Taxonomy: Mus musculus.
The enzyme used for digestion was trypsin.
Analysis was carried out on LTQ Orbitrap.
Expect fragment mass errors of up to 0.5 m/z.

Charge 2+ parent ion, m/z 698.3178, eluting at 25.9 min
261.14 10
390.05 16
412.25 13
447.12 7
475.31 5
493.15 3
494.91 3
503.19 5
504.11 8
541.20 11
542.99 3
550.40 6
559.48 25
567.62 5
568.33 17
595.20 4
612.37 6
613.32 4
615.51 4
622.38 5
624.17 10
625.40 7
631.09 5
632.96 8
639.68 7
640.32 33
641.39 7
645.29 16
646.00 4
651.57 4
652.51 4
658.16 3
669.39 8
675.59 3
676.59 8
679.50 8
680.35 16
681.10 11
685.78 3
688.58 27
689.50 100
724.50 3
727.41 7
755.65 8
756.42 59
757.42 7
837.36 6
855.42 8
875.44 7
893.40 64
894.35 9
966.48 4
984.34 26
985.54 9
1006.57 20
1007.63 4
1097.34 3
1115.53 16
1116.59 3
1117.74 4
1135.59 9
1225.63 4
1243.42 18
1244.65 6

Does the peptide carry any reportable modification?
Yes. On the peptide: a heavy SILAC label on K11.

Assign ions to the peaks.
y3 +MQK(+6) at 412.25; y4 +E at 541.20; y5 +Q at 669.39; y6 +S at 756.42; y7 +H at 893.40; y8 +L at 1006.57; y8++ at 504.11; y9 +E at 1135.59; y9++ at 568.33; y10++ +E at 632.96; b2 +ME at 261.14; b3 +E at 390.05; b4 +L at 503.19; b5 +H at 640.32; b6 +S at 727.41; b7 +Q at 855.42; b8 +E at 984.34; b9 +M at 1115.53; b10 +Q at 1243.42; y7-H2O at 875.44; y9-H2O++ at 559.48; b7-H2O at 837.36; b8-H2O at 966.48; b10-H2O at 1225.63; a4 at 475.31; a5 at 612.37; p-H2O++ at 689.50; b5 iso1 at 641.39; y6 iso1 at 757.42; y7 iso1 at 894.35; b8 iso1 at 985.54; y8 iso1 at 1007.63; b9 iso1 at 1116.59

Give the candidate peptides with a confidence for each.
MEELHSQEMQK(+6) (confidence 0.99)